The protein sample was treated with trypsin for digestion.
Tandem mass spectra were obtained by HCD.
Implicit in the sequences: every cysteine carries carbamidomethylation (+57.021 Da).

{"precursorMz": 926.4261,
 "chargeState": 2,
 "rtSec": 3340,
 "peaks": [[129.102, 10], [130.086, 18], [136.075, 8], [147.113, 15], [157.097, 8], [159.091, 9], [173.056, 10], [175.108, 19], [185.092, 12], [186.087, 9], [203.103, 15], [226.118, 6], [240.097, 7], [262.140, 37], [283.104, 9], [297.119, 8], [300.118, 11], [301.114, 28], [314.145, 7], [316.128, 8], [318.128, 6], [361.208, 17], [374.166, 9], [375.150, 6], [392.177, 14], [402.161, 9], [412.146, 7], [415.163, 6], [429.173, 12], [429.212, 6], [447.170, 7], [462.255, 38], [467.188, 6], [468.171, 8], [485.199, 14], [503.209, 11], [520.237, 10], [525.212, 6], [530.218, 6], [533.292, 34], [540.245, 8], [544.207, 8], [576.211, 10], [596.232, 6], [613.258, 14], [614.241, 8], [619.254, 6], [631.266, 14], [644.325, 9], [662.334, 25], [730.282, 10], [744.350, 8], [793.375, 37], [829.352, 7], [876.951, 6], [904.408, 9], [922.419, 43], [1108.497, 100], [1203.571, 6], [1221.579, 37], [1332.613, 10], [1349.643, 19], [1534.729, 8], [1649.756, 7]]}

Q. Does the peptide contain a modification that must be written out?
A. No modification to report.

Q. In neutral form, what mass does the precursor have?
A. 1850.838 Da, where the mass equals 2 times (m/z − 1.00728).

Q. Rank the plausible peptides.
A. TTDGQQIWEMEATVDK (0.99)

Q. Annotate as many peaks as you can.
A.
147.113 → y1
262.140 → y2
361.208 → y3
462.255 → y4
533.292 → y5
662.334 → y6
793.375 → y7
922.419 → y8
1108.497 → y9
1221.579 → y10
1349.643 → y11
1534.729 → y13
1649.756 → y14
203.103 → b2
318.128 → b3
375.150 → b4
503.209 → b5
631.266 → b6
744.350 → b7
129.102 → y1-H2O
130.086 → y1-NH3
644.325 → y6-H2O
904.408 → y8-H2O
1203.571 → y10-H2O
1332.613 → y11-NH3
185.092 → b2-H2O
300.118 → b3-H2O
485.199 → b5-H2O
613.258 → b6-H2O
614.241 → b6-NH3
175.108 → a2
173.056 → internal DG
186.087 → internal GQ
301.114 → internal DGQ
314.145 → internal GQQ
316.128 → internal WE
402.161 → internal TDGQ
429.173 → internal DGQQ
429.212 → internal IWE
447.170 → internal WEM
576.211 → internal WEME
159.091 → W immonium